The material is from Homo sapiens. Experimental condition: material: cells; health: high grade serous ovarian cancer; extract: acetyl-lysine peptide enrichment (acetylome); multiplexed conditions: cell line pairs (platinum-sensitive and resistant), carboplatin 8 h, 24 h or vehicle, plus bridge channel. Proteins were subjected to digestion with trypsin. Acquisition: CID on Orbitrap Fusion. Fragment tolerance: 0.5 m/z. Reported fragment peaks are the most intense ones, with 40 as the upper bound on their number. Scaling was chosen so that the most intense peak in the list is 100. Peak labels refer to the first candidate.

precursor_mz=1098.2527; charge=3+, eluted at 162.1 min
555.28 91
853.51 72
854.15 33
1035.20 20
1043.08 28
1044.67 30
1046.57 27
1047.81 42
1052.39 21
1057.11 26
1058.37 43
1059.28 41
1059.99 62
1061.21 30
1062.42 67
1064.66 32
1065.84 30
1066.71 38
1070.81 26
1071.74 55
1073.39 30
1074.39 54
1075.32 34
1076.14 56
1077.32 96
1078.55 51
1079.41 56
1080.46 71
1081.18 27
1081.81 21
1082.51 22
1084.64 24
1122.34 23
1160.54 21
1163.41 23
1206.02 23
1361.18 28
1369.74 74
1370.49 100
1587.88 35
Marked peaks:
| m/z | ion |
|---|---|
| 555.28 | y4 |
| 853.51 | y14(2+) |
| 1046.57 | b9 |
| 1587.88 | b14 |
| 1084.64 | b19(2+) |
| 1369.74 | b24(2+) |
| 1361.18 | b24-NH3(2+) or b24-H2O(2+) |
Top hit: [TMT6plex]-DGNASGTTLLEALDC[Carbamidomethyl]ILPPTRPTDK[Acetyl]PLR 60%